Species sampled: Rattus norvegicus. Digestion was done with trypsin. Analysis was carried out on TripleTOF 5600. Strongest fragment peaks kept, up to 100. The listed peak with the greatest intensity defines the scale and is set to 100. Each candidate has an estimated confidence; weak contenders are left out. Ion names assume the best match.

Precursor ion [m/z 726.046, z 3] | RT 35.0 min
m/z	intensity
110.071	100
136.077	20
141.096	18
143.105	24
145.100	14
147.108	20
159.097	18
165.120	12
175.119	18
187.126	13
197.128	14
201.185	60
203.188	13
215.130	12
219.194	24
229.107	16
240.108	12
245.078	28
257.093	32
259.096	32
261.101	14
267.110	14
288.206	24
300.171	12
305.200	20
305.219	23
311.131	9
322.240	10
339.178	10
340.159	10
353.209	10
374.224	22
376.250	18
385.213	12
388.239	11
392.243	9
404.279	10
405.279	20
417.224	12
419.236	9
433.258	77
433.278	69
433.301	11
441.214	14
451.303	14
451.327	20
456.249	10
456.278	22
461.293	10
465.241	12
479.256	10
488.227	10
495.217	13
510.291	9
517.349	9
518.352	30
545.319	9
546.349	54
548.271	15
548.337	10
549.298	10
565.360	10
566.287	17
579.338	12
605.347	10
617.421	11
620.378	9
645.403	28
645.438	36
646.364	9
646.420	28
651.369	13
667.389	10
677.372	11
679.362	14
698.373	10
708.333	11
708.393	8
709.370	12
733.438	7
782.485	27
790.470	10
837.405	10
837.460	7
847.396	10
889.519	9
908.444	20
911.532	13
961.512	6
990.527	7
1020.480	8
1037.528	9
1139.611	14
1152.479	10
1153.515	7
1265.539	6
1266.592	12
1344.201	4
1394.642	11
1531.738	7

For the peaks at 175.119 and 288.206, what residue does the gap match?
The gap equals 113.087 and corresponds to leucine or isoleucine (L/I), which has a residue mass of 113.084.

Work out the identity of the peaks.
110.071 imm(H); 136.077 imm(Y); 175.119 y1; 288.206 y2; 405.279 a1; 433.278 b1; 495.217 internal HELD; 518.352 a2; 546.349 b2; 617.421 a3; 782.485 b4; 837.405 y6; 908.444 y7; 911.532 b5; 1020.480 y8-17; 1394.642 y11

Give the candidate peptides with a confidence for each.
(+304.21)-QLVHELDEAEYQEIR
How sure: 99%
Other contenders: n/a